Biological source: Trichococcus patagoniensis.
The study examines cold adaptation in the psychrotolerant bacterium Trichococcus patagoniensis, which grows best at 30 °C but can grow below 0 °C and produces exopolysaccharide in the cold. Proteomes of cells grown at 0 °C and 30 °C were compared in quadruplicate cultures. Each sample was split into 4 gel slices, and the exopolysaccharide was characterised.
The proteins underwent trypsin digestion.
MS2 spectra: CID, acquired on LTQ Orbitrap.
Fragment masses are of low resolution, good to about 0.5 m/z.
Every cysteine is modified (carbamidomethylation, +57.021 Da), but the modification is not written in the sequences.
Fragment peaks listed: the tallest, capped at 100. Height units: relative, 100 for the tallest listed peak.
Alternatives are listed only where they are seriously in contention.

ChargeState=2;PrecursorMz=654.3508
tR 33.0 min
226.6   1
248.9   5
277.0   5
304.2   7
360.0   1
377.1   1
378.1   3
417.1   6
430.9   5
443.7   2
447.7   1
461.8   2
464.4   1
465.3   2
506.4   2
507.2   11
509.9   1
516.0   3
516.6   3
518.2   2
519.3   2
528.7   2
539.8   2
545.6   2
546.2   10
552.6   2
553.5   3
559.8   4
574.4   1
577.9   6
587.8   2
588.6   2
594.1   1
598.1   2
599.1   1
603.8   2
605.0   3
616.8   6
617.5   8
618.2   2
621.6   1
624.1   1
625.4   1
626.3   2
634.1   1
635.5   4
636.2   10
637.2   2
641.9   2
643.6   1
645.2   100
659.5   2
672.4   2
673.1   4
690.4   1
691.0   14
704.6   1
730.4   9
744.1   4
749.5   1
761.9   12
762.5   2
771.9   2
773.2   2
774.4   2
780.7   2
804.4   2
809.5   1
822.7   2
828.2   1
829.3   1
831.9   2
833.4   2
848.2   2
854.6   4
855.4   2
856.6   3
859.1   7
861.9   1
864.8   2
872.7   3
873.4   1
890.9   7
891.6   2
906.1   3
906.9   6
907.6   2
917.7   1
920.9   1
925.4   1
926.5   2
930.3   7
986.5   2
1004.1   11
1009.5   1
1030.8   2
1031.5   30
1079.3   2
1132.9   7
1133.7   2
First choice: LYTAELAEIER (prob. 0.99)
Molecular formula: C58H94N14O20
Theoretical neutral mass: 1306.6769 Da
Error: +7.8 ppm
Explained intensity: 53%
Bond coverage: 7 of 10
Protein's organism: Trichococcus patagoniensis
Residues whose order the peaks leave open: L1-Y2, A4-E5, E10-R11
Fragment ions:
mz,ion
304.2,y(2) +ER
417.1,y(3) +I
546.2,y(4) +E
617.5,y(5) +A
730.4,y(6) +L
930.3,y(8) +AE
1031.5,y(9) +T
277.0,b(2) +LY
378.1,b(3) +T
691.0,b(6) +AEL
1004.1,b(9) +AEI
507.2,y(9)-H2O++
673.1,b(6)-H2O
744.1,b(7)-H2O
248.9,a(2)
645.2,parent-H2O++